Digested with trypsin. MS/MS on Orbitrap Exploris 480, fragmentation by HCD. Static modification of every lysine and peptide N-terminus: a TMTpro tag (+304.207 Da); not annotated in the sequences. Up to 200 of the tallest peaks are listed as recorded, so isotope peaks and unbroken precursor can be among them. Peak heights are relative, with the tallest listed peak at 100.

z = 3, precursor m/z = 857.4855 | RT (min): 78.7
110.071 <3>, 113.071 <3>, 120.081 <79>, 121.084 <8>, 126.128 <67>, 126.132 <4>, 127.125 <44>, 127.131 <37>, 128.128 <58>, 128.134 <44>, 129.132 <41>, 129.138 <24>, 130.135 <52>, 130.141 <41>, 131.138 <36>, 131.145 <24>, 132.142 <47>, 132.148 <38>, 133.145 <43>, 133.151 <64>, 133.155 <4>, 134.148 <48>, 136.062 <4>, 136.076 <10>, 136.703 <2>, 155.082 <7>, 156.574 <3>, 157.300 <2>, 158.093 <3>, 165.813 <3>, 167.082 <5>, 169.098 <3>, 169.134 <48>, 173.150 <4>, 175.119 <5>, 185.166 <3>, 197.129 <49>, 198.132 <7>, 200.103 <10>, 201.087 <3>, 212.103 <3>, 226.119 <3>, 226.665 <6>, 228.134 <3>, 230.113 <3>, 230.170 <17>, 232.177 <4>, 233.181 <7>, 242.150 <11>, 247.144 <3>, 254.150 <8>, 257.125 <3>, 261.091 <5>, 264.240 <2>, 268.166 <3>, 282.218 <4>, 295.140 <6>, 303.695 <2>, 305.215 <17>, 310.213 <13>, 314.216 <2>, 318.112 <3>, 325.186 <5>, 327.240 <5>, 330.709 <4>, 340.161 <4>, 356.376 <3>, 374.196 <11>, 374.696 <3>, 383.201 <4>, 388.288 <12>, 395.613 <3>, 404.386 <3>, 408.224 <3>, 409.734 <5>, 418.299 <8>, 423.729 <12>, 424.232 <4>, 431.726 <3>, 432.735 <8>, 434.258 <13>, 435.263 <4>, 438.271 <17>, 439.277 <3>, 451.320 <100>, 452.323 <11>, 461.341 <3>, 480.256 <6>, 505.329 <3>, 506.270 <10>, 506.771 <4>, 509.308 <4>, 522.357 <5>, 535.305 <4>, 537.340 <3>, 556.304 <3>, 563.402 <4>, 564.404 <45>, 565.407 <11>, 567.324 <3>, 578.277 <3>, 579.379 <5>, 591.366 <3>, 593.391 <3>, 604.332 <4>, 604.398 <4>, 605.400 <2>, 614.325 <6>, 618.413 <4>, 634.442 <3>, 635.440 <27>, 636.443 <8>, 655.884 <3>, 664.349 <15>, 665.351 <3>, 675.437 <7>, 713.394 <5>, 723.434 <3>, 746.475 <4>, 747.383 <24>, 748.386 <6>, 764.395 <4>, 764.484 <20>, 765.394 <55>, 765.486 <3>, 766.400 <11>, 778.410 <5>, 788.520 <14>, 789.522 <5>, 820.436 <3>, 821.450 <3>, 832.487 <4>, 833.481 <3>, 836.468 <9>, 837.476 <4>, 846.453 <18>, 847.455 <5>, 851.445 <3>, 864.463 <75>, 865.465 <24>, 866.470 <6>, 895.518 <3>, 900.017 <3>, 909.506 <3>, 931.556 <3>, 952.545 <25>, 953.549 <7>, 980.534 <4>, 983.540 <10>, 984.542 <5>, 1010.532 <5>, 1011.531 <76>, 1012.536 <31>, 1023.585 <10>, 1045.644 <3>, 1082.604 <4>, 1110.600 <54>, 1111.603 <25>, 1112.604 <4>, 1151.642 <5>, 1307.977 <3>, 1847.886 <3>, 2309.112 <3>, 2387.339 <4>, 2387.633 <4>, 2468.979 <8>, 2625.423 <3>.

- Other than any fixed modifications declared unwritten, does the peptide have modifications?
  Nope.

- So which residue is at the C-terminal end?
  The residue is lysine (K).

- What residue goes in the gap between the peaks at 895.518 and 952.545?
  Peak-to-peak difference 57.027; matches glycine (G), residue mass 57.021.

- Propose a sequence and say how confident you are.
  ETETVFVPVIQAGMEALK (prob. 99%)

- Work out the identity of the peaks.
  120.081: F immonium, 121.084: F immonium 13C, 126.128: tag reporter, 126.132: tag reporter, 127.125: tag reporter, 127.131: tag reporter, 128.128: tag reporter, 128.134: tag reporter, 129.132: tag reporter, 129.138: tag reporter, 130.135: tag reporter, 130.141: tag reporter, 131.138: tag reporter, 131.145: tag reporter, 132.142: tag reporter, 132.148: tag reporter, 133.145: tag reporter, 133.151: tag reporter, 133.155: tag reporter, 134.148: tag reporter, 169.134: internal-VP-CO, 197.129: internal-VP, 198.132: internal-VP 13C, 200.103: internal-QA, 201.087: internal-EA, 242.150: internal-IQ, 247.144: internal-VF, 257.125: internal-QAG, 261.091: internal-ME, 305.215: tag ion, 310.213: internal-PVI, 318.112: internal-GME, 434.258: b1, 435.263: b1 13C, 438.271: internal-PVIQ, 439.277: internal-PVIQ 13C, 451.320: y1, 452.323: y1 13C, 509.308: internal-PVIQA, 535.305: b2, 564.404: y2, 565.407: y2 13C, 567.324: y8-H2O++, 618.413: y3-NH3, 635.440: y3, 636.443: y3 13C, 664.349: b3, 665.351: b3 13C, 746.475: y4-H2O, 747.383: b4-H2O, 748.386: b4-H2O 13C, 764.484: y4, 765.394: b4, 765.486: y4 13C, 766.400: b4 13C, 836.468: a5, 837.476: a5 13C, 846.453: b5-H2O, 847.455: b5-H2O 13C, 864.463: b5, 865.465: b5 13C, 866.470: b5 13C2, 895.518: y5, 952.545: y6, 953.549: y6 13C, 983.540: a6, 984.542: a6 13C, 1011.531: b6, 1012.536: b6 13C, 1023.585: y7, 1082.604: a7, 1110.600: b7, 1111.603: b7 13C, 1112.604: b7 13C2, 1151.642: y8

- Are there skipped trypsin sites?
  No.

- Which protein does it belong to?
  Protein transport protein Sec24C (SEC24C, P53992), residues 614 to 631.